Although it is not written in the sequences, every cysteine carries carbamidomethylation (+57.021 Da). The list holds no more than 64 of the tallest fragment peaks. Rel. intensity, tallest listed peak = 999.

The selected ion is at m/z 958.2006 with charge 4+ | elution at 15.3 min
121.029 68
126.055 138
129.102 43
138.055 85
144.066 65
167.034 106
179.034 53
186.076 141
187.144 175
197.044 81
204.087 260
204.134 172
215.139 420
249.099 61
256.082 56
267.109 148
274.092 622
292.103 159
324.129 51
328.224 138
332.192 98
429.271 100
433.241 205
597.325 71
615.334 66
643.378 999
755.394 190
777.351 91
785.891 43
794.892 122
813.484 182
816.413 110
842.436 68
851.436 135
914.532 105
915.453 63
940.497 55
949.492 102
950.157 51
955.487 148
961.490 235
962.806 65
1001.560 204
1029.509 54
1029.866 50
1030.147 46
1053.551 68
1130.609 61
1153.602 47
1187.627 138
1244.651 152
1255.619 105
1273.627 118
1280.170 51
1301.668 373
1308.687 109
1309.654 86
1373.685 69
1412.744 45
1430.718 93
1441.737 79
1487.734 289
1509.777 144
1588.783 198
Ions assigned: no assignments
Proposed sequence: no confident match
Observed mass: 3828.773 Da

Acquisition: Proteins were cut into peptides with trypsin. Fragmented by HCD.